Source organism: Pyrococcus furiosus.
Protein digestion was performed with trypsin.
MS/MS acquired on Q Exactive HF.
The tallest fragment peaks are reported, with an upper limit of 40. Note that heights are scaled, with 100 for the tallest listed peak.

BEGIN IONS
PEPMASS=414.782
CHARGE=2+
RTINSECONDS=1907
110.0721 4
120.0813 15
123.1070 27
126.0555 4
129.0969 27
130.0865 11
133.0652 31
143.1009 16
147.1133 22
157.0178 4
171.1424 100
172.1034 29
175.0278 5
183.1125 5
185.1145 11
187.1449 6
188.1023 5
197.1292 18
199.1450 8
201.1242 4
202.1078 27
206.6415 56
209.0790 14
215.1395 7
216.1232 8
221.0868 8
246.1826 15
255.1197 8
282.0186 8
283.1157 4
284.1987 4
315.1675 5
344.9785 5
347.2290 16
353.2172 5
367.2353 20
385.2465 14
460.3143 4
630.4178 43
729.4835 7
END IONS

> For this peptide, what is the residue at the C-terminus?
Lysine [K].

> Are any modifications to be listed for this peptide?
No.

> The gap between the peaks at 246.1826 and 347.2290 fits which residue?
Delta = 101.0464; match: threonine (T) (residue mass 101.0477).

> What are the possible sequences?
VVGILTVK, almost certain

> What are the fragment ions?
y6 630.4178, y1 147.1133, y3 347.2290, y2 246.1826, internal GILT 385.2465, y1-NH3 130.0865, b2 199.1450, y7 729.4835, internal GIL 284.1987, y4 460.3143

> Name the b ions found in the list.
b2.

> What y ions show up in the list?
y1, y2, y3, y4, y6 and y7.